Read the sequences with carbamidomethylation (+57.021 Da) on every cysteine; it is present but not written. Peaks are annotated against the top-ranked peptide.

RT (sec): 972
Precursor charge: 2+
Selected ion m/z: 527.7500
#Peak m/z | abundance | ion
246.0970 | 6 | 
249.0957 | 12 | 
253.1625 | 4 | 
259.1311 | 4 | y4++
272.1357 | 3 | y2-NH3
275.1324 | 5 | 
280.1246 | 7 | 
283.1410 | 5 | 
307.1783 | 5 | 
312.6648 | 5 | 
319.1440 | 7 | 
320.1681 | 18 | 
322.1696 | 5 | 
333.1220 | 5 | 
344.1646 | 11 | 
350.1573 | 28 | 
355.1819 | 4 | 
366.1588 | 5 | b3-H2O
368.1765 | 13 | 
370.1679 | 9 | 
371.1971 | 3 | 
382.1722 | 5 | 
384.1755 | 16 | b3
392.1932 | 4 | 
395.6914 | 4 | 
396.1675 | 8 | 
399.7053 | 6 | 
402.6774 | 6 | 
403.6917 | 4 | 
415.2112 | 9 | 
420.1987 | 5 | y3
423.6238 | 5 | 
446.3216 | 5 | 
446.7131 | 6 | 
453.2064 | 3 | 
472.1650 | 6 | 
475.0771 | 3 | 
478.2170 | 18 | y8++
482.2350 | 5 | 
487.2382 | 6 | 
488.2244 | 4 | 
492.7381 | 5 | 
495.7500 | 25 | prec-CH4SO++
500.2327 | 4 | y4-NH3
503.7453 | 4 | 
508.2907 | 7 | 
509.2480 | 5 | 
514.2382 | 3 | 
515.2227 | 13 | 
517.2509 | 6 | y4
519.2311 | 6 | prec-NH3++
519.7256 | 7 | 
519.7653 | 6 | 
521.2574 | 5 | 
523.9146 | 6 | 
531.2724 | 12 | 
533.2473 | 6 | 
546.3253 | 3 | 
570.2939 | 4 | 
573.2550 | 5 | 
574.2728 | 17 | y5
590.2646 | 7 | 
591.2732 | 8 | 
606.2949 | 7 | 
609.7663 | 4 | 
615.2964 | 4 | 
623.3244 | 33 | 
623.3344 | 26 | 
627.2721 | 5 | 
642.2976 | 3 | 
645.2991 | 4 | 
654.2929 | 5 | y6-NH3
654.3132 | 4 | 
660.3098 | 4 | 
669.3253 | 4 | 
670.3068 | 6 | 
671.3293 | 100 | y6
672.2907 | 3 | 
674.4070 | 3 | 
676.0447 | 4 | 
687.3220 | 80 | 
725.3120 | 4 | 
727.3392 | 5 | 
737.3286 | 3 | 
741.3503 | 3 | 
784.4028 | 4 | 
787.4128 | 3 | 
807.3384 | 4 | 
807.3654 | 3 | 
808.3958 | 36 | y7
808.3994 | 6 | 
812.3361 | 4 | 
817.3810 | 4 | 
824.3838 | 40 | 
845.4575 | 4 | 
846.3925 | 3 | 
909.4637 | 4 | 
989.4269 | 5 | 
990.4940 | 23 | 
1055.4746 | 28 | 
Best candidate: VM(ox)HPGPMNR
Confidence: 50%
Runners-up: VMHPGPM(ox)NR, probability 45%
The peaks do not settle the modification site.
From protein: Aspartate carbamoyltransferase catalytic subunit (pyrB, Q9A5K4)
Location: 280-288
Organism: Caulobacter vibrioides
Precursor neutral mass: 1053.485 Da

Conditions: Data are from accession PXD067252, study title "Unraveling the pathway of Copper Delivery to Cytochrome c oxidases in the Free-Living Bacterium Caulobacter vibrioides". In terms of species, the sample is from Caulobacter vibrioides NA1000. Recorded for this sample: strain: NA1000; material: whole cells. For digestion, trypsin was used. The experiment used timsTOF Pro as its mass spectrometer.